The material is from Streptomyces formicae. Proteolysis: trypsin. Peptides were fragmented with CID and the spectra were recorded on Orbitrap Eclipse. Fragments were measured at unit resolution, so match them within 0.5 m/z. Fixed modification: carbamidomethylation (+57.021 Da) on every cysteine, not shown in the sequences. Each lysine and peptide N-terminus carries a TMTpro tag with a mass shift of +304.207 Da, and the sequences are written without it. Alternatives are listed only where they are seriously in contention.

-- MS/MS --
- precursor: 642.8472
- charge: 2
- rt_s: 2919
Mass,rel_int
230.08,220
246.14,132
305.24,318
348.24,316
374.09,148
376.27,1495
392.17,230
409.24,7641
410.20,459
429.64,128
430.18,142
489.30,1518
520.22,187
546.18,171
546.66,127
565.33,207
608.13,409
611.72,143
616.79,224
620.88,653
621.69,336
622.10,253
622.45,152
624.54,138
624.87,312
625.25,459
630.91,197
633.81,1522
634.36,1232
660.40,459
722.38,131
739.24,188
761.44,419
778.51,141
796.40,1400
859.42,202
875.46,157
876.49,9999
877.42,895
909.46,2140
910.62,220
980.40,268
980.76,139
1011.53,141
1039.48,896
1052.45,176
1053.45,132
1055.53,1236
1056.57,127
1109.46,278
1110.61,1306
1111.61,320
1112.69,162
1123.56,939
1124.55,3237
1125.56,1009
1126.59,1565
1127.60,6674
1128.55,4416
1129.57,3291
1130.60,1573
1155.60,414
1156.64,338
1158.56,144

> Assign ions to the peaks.
y2 at 246.14; a1 at 348.24; b1 at 376.27; y3-NH3 at 392.17; y3 at 409.24; y3 isotope at 410.20; b2 at 489.30; y5 at 625.25; precursor-H2O²⁺ at 633.81; b4 at 660.40; b5 at 761.44; y7 at 796.40; b6-NH3 at 859.42; b6 at 876.49; b6 isotope at 877.42; y8 at 909.46; y8 isotope at 910.62; b7 at 1039.48; b8 at 1110.61; b8 isotope at 1111.61

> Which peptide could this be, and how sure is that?
- ALGNTDYAR (0.99)

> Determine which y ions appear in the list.
y2, y3, y5, y7 and y8.

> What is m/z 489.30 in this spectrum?
mz=489.30; ion=b2; description=the first 2 residues (AL), charge 1+

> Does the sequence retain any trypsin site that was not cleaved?
Missed sites: 0.